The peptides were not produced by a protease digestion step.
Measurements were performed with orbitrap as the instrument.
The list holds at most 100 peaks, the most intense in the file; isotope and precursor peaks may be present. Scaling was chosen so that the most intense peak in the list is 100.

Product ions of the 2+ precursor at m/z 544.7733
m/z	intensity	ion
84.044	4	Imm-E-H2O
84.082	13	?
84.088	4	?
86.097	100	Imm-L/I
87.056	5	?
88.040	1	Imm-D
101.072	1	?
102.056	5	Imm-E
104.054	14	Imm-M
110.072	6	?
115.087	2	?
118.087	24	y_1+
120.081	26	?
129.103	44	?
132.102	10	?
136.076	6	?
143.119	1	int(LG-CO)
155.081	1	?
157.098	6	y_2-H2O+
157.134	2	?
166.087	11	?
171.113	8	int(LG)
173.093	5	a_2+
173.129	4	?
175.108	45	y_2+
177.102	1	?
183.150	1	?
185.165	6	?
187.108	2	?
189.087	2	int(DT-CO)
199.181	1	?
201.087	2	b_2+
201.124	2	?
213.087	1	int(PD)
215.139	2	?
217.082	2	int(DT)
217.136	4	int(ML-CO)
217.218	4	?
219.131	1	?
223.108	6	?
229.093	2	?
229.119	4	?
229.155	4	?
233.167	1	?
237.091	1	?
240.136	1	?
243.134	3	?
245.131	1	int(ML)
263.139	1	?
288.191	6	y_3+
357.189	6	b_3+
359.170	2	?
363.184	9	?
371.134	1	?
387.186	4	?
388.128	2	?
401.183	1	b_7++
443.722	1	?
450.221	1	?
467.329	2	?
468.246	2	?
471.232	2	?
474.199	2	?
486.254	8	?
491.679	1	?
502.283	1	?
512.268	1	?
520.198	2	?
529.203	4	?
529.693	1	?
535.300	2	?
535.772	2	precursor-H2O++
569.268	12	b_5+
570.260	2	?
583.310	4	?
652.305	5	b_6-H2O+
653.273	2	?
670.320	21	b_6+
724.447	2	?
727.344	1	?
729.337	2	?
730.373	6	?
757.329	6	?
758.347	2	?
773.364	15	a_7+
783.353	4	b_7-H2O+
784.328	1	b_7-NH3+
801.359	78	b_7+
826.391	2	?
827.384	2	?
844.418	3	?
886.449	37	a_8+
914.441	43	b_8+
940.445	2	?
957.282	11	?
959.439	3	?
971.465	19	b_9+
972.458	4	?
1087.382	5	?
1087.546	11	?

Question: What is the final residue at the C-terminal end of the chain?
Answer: Valine (V).

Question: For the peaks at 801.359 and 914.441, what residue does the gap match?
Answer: The interval measures 113.082 and matches leucine or isoleucine (L/I), residue mass 113.084.

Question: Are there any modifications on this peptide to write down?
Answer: No, none to report.

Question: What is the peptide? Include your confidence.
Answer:
  AERPDTMLGV 0.99

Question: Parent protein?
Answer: Acetyl-CoA carboxylase 1 (ACACA, Q13085), residues 623 to 632.

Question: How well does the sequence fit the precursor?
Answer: Since the calculated m/z is 544.7739, the error works out to -1.1 ppm.

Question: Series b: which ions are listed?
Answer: b2, b3, b5, b6, b7, b8 and b9.

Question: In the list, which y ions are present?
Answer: y1, y2 and y3.